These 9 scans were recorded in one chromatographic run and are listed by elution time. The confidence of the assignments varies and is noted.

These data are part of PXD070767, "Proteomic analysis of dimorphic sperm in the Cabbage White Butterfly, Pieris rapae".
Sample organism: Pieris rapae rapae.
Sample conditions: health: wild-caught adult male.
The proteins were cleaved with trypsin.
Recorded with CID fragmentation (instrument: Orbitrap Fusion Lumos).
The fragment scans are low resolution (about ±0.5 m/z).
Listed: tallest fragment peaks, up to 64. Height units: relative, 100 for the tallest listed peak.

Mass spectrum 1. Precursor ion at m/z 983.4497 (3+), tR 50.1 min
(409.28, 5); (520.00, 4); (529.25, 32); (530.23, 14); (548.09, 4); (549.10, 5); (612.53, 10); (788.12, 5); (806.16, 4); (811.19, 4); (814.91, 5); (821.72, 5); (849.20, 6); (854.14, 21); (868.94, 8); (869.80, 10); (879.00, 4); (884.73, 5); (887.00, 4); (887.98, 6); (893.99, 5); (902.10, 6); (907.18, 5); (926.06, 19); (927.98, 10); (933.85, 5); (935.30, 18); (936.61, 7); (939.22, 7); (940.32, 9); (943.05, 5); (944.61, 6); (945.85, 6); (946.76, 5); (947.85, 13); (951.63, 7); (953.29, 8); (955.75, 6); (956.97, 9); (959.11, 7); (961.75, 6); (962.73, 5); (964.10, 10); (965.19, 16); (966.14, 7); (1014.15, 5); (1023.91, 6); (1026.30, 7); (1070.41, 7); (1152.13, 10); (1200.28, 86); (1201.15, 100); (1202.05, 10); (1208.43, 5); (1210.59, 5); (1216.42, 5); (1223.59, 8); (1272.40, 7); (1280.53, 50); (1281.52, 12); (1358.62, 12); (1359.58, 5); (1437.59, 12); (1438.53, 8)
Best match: AC[Carbamidomethyl]GVC[Carbamidomethyl]PPC[Carbamidomethyl]PAPC[Carbamidomethyl]NPN[Deamidated]APPTPAEKEVQK picked at isotope +1
ID confidence: less likely
Runners-up: AC[Carbamidomethyl]GVC[Carbamidomethyl]PPC[Carbamidomethyl]PAPC[Carbamidomethyl]N[Deamidated]PNAPPTPAEKEVQK picked at isotope +1, less likely; AC[Carbamidomethyl]GVC[Carbamidomethyl]PPC[Carbamidomethyl]PAPC[Carbamidomethyl]NPNAPPTPAEKEVQK picked at isotope +2, less likely
Precursor neutral mass: 2947.327 Da (M+1 peak)
Ions assigned (first sequence): 548.09 b5, 612.53 y11++, 811.19 y15++, 854.14 y23+++ or b16-H2O++, 1070.41 b10, 1152.13 y21++, 1200.28 y22++, 1223.59 y11, 1280.53 y23++, 1358.62 y25++

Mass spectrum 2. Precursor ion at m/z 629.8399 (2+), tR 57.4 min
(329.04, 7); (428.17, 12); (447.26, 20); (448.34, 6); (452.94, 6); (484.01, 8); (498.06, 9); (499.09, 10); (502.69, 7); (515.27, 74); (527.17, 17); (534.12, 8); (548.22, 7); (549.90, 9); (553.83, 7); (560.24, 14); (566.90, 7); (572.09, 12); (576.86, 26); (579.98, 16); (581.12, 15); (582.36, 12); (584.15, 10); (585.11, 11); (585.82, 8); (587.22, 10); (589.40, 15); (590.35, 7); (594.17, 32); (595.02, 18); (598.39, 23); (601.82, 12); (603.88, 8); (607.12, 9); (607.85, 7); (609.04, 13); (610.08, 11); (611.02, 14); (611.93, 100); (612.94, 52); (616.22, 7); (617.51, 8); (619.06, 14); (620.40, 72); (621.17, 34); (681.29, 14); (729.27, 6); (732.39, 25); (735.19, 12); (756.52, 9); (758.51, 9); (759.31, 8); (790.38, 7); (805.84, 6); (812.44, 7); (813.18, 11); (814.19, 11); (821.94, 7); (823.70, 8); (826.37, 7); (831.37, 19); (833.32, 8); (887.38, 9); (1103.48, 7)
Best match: [Carbamidomethyl]-VGDVVTALNGTR
ID confidence: less likely
Precursor neutral mass: 1257.665 Da
Ions assigned: 329.04 b3, 428.17 b4, 447.26 y4, 448.34 y4 isotope, 527.17 b5, 560.24 y5, 620.40 precursor-H2O++, 681.29 b7-H2O, 732.39 y7, 812.44 b8, 831.37 y8

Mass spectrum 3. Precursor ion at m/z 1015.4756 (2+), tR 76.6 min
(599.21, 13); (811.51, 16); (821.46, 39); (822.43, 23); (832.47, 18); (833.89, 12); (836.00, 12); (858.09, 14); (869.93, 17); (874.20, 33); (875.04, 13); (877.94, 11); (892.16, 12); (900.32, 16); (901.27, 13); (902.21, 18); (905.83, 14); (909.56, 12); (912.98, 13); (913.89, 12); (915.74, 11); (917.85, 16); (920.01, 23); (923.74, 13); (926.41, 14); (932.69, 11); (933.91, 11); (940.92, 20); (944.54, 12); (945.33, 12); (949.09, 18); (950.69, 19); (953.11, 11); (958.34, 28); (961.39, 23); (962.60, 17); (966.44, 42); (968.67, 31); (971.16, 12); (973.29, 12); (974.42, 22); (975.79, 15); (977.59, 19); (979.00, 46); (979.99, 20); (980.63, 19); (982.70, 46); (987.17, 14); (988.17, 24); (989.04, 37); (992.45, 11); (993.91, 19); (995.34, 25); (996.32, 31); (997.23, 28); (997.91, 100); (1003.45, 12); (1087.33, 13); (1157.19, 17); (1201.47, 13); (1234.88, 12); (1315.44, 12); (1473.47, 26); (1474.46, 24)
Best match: INSGAISADNIVDC[Carbamidomethyl]YNFR picked at isotope +1
ID confidence: more likely than not
Precursor neutral mass: 2028.937 Da (M+1 peak)
Ions assigned: 599.21 y4, 858.09 y15++, 874.20 y6, 875.04 y6 isotope, 926.41 b10-NH3, 973.29 y7, 1315.44 y10, 1473.47 y12, 1474.46 y12 isotope

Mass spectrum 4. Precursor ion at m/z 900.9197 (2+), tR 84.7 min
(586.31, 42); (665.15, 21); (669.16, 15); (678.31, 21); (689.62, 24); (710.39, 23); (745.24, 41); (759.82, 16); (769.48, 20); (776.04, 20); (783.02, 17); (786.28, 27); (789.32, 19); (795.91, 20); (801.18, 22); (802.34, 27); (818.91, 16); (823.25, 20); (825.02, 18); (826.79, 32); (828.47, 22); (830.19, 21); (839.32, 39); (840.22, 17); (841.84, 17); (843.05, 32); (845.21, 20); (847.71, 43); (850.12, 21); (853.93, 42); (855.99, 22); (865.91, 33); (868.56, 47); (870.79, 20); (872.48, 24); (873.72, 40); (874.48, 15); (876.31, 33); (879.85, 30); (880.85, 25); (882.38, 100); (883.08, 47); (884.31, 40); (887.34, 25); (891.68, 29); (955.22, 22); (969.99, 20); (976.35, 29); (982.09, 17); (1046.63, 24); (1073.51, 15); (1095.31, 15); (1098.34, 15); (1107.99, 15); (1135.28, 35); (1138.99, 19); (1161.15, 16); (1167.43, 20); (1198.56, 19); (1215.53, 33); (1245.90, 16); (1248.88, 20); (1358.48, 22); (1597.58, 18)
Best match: DNLVSDTMVC[Carbamidomethyl]AYNIGK picked at isotope +1
ID confidence: less likely
Precursor neutral mass: 1799.825 Da (M+1 peak)
Ions assigned: 665.15 y6, 745.24 b7, 843.05 y15++, 876.31 b8, 891.68 precursor-H2O++, 1135.28 b10, 1358.48 y12

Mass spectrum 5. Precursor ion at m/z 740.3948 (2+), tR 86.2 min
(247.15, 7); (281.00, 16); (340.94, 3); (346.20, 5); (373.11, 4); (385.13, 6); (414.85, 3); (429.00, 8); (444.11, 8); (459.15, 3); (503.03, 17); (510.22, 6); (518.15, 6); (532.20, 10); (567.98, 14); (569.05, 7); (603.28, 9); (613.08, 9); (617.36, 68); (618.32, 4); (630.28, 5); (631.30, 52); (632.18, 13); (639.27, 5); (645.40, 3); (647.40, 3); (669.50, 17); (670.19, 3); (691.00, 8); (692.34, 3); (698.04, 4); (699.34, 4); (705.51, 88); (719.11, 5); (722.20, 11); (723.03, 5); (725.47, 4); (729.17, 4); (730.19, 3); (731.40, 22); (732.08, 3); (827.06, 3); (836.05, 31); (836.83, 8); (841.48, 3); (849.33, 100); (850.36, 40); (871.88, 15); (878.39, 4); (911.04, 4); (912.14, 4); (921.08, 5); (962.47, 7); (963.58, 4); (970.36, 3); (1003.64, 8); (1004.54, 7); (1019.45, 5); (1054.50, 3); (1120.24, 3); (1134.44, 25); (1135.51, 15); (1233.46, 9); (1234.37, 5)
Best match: VFVN[Deamidated]GIPLETSFR
ID confidence: almost certain
Modified residues: deamidation on N4
Chemical formula: C69H106N16O20
Theoretical neutral mass: 1478.7769 Da
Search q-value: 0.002
Precursor neutral mass: 1478.775 Da
Ions assigned: 247.15 b2, 346.20 b3, 444.11 b4-NH3, 518.15 b5, 567.98 y10++, 603.28 a6, 613.08 b6-H2O, 617.36 y11++, 631.30 b6, 632.18 b6 isotope, 639.27 y5, 691.00 y12++, 731.40 precursor-H2O++, 841.48 b8, 849.33 y7, 850.36 y7 isotope, 962.47 y8, 963.58 y8 isotope, 970.36 b9, 1019.45 y9, 1054.50 b10-NH3, 1134.44 y10, 1135.51 y10 isotope, 1233.46 y11, 1234.37 y11 isotope

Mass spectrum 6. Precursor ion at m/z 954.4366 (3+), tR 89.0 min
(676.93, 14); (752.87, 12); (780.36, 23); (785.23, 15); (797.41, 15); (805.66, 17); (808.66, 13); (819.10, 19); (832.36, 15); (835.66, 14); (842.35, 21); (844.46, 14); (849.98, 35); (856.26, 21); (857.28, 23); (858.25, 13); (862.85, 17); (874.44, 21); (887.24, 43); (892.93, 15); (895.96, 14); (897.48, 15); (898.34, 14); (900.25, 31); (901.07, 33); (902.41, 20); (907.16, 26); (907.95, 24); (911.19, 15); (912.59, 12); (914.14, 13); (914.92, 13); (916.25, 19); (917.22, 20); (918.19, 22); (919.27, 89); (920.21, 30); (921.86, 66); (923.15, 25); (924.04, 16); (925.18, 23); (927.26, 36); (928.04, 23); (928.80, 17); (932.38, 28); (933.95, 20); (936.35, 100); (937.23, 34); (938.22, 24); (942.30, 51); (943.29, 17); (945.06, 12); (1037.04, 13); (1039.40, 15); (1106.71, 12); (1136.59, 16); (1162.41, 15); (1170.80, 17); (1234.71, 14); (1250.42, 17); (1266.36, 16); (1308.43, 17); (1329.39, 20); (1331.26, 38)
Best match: no confident match
Precursor neutral mass: 2860.288 Da

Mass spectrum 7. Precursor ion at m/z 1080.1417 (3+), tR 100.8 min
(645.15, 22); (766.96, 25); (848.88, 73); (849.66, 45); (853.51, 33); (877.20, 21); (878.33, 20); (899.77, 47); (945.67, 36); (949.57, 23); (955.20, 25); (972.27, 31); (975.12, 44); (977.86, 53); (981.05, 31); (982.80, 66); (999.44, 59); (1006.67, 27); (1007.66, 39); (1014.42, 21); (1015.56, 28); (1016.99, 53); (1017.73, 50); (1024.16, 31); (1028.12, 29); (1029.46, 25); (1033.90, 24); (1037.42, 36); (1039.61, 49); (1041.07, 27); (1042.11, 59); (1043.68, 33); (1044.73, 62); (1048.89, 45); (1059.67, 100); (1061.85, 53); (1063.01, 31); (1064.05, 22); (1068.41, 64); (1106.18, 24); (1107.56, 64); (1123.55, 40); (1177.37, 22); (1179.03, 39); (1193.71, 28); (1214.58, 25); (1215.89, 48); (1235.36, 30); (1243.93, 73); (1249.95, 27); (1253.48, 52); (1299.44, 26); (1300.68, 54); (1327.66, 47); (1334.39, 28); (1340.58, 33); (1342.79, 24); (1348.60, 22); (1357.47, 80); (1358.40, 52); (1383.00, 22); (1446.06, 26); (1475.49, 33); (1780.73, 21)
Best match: STSTFDINQFADLTPEEFDTMN[Deamidated]GFKPHM[Oxidation] picked at isotope +1
ID confidence: less likely
Precursor neutral mass: 3237.403 Da (M+1 peak)
Ions assigned: 848.88 y14++, 899.77 y15++, 1048.89 y18++, 1123.55 b10-H2O, 1177.37 y10-NH3 or y20-H2O++, 1243.93 y21++, 1253.48 b22++, 1327.66 b12, 1348.60 y23-H2O++, 1357.47 y23++, 1780.73 y15-NH3

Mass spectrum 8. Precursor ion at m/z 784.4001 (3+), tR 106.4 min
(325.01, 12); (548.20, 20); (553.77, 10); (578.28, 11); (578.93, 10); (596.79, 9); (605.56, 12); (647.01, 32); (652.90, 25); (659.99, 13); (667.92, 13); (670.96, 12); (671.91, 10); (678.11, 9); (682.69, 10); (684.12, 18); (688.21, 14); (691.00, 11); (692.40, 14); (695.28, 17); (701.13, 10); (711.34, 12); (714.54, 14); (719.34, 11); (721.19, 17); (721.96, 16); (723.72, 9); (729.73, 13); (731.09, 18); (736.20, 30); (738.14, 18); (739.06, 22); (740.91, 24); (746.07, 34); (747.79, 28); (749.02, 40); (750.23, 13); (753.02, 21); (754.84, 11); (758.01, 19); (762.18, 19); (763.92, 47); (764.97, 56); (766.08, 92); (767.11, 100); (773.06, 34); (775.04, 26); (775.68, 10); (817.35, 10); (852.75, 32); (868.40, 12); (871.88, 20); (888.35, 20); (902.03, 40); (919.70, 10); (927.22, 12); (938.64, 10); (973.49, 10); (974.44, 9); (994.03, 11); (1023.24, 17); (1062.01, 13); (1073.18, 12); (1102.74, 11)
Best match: VESGSNC[Carbamidomethyl]AIFGLGAVGLAVALGC[Carbamidomethyl]K picked at isotope +1
ID confidence: about even
Precursor neutral mass: 2350.178 Da (M+1 peak)
Ions assigned: 548.20 y5, 647.01 b13++ or y6, 773.06 y16++, 852.75 b18++, 888.35 y9, 902.03 b19++, 994.03 b21++, 1102.74 b23++

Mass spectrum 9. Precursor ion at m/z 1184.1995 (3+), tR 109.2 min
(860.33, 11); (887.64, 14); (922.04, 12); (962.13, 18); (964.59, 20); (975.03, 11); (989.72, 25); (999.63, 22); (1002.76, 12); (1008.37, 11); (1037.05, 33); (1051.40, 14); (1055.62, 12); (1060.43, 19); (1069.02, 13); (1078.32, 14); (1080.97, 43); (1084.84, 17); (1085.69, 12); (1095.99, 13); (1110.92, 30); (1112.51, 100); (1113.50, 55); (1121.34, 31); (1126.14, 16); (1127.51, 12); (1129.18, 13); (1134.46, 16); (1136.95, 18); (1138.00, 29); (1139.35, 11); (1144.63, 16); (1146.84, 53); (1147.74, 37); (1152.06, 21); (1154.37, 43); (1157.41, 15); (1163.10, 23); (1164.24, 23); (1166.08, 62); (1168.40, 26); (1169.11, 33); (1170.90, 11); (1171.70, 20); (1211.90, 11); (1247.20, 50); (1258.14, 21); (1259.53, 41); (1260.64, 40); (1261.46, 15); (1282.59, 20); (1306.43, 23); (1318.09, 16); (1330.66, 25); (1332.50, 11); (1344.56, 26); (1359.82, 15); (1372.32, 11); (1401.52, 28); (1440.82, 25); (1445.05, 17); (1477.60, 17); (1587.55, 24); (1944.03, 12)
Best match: C[Carbamidomethyl]QLASTYNDC[Carbamidomethyl]LNENM[Oxidation]IEFAFPLDLAEEAVR picked at isotope +1
ID confidence: about even
Runners-up: C[Carbamidomethyl]QLASTYN[Deamidated]DC[Carbamidomethyl]LNENM[Oxidation]IEFAFPLDLAEEAVR, less likely; C[Carbamidomethyl]Q[Deamidated]LASTYNDC[Carbamidomethyl]LNENM[Oxidation]IEFAFPLDLAEEAVR, less likely; C[Carbamidomethyl]QLASTYNDC[Carbamidomethyl]LNEN[Deamidated]M[Oxidation]IEFAFPLDLAEEAVR, less likely
Precursor neutral mass: 3549.577 Da (M+1 peak)
Ions assigned (first sequence): 860.33 y15++, 1037.05 b17++, 1055.62 y18++, 1110.92 b18++, 1112.51 y10, 1113.50 y10 isotope, 1136.95 b19-H2O++, 1169.11 y20++, 1259.53 y11, 1260.64 y11 isotope, 1306.43 y22++, 1330.66 y12, 1445.05 y24++, 1477.60 y13